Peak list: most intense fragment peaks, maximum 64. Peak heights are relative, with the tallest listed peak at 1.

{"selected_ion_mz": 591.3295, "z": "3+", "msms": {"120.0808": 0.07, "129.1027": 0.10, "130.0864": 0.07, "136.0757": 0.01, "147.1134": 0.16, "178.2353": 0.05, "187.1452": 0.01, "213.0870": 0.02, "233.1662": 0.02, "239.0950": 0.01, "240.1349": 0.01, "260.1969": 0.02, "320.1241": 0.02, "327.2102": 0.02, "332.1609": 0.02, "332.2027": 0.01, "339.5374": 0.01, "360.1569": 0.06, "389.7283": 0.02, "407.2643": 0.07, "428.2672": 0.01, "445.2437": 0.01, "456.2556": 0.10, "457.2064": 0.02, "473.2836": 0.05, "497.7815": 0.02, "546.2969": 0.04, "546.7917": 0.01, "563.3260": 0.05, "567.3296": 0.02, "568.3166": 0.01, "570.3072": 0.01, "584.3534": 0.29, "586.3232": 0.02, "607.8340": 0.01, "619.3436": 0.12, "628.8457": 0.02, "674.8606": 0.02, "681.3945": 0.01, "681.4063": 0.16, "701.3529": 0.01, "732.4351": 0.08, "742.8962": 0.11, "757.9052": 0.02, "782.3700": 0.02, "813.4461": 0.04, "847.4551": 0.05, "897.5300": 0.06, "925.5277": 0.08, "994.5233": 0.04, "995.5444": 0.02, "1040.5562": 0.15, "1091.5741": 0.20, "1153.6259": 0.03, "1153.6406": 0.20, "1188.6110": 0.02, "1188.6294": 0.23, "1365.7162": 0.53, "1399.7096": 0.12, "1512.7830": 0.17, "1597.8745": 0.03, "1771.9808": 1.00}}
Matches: {"RGIEKPPFDLPDFIK": "secure, 99%"}
PTMs: none | Formula: C84H130N20O22 | Calculated mass: 1770.9669 Da | Mass error: -0.1 ppm | Cleavages seen: 11 of 14 | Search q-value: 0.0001 | Measured neutral mass: 1770.967 Da
Annotation: imm F at 120.0808, y1-H2O at 129.1027, y1-NH3 at 130.0864, y1 at 147.1134, internal PD at 213.0870, y2 at 260.1969, b3 at 327.2102, b6-H2O++ at 332.2027, internal PFD at 360.1569, b7++ at 389.7283, y3 at 407.2643, b4 at 456.2556, internal PPFD at 457.2064, y9++ at 546.2969, b5-NH3 at 567.3296, b10-H2O++ at 568.3166, b5 at 584.3534, y5 at 619.3436, b12-NH3++ at 674.8606, b6 at 681.4063, y6 at 732.4351, b14++ at 813.4461, y7 at 847.4551, a8 at 897.5300, b8 at 925.5277, y8 at 994.5233, b9 at 1040.5562, y9 at 1091.5741, b10 at 1153.6406, y10 at 1188.6294, b12 at 1365.7162, b13 at 1512.7830, y14-H2O at 1597.8745, precursor at 1771.9808

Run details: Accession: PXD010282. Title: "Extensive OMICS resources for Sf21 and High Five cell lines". Organisms in this study: Spodoptera frugiperda and Trichoplusia ni. Recorded for this sample: strain: High Five; material: cells; extract: tryptic peptides, high pH reversed-phase prefractionated; method: MaxQuant Andromeda peak list, HCD FTMS. Proteins were proteolysed with trypsin. These are deconvoluted peaks, so an ion of higher charge, the precursor included, can appear at its 1+ m/z.